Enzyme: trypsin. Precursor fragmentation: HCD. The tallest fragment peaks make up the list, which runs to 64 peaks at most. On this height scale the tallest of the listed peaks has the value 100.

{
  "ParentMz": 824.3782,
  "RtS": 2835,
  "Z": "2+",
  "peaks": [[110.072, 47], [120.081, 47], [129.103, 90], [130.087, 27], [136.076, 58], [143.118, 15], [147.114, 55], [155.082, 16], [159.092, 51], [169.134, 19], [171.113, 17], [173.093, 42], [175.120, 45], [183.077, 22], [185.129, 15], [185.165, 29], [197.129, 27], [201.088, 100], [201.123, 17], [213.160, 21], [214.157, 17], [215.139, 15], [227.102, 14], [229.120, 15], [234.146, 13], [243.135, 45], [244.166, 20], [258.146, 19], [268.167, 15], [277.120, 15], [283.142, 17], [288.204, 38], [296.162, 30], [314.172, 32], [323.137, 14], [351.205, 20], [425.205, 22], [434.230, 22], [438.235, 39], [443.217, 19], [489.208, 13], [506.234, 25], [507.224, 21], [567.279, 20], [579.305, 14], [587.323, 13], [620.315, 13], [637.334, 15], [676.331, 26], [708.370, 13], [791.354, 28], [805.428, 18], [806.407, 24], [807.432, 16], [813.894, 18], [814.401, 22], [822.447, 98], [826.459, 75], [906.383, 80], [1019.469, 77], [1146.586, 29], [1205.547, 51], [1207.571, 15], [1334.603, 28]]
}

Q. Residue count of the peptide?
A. 14 residues.

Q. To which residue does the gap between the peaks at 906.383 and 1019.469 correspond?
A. The spacing comes out at 113.086. That corresponds to leucine or isoleucine (L/I), residue mass 113.084.

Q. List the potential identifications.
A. EALEWLDDNQSAEK - 99%

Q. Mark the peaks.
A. 129.103 y1-H2O | 130.087 y1-NH3 | 147.114 y1 | 159.092 imm. W | 173.093 a2 | 183.077 b2-H2O | 201.088 b2 | 258.146 y2-H2O | 296.162 b3-H2O | 314.172 b3 | 425.205 b4-H2O | 434.230 y4 | 443.217 b4 | 676.331 y6 | 791.354 y7 | 906.383 y8 | 1019.469 y9 | 1205.547 y10 | 1334.603 y11